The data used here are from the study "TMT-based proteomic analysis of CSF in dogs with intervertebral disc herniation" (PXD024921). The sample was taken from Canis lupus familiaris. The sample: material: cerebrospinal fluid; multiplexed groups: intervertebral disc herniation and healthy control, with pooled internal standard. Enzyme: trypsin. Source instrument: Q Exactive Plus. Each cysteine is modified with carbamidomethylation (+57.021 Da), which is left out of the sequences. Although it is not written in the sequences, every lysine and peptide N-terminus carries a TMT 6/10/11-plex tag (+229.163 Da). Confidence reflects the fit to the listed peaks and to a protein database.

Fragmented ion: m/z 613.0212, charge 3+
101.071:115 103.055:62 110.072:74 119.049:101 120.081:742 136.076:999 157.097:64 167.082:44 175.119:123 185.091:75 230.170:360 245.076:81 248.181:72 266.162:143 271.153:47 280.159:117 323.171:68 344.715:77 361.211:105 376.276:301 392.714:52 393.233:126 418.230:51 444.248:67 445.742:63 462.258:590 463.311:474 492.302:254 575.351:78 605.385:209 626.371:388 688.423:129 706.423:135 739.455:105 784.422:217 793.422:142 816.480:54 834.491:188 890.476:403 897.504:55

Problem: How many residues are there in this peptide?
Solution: Residues: 14.

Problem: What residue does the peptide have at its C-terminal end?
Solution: R = arginine.

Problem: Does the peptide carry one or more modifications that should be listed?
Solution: No modifications to list.

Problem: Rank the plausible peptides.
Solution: YVLTQLPSMSVTLR [firm, 99%]

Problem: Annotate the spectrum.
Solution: 175.119 -> y1+, 575.351 -> y5+, 793.422 -> y7+, 890.476 -> y8+, 445.742 -> y8++, 393.233 -> b1+, 492.302 -> b2+, 605.385 -> b3+, 834.491 -> b5+, 688.423 -> b4-H2O+, 816.480 -> b5-H2O+, 101.071 -> imm. Q, 136.076 -> imm. Y, 230.170 -> cleaved tag

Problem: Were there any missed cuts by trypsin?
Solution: No.

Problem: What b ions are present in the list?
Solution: b1, b2, b3 and b5.

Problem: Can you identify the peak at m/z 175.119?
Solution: m/z 175.119 = y1+; the last residue (R), charge 1+.

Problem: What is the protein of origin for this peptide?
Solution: Ig-like domain-containing protein (A0A8C0P5N2), residues 83 to 96; the same sequence is also encoded elsewhere (other genes: 14).